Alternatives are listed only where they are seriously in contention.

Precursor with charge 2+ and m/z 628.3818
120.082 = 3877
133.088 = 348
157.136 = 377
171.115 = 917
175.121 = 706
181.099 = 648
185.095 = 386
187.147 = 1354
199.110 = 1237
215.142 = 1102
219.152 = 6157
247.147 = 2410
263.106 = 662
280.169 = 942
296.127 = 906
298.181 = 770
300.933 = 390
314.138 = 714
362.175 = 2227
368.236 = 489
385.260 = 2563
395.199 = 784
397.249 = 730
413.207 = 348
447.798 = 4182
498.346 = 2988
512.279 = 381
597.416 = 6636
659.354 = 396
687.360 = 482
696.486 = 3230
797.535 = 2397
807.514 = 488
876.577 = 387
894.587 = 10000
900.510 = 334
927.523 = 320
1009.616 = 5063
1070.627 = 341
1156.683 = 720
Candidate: VFDPTVVLPLR
ID confidence: secure, 99%
Alternatives: none
PTMs: none
Explained intensity: 90%
Residues whose order the peaks leave open: P9-L10
Labelled peaks:
mz,ion
175.121,y1
385.260,y3
498.346,y4
597.416,y5
696.486,y6
797.535,y7
894.587,y8
447.798,y8^2+
1009.616,y9
1156.683,y10
247.147,b2
362.175,b3
659.354,b6
368.236,y3-17
876.577,y8-18
219.152,a2
171.115,int PT-28
181.099,int PT-18
199.110,int PT
263.106,int FD
280.169,int PTV-18
296.127,int DPT-18
298.181,int PTV
314.138,int DPT
397.249,int PTVV
413.207,int DPTV
120.082,immonium F

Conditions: Recorded for this sample: material: bacterial cells; medium: meat simulation medium; time: exponential growth phase. Peptides were produced with trypsin as the protease. Run on Q Exactive HF-X, fragmented with HCD.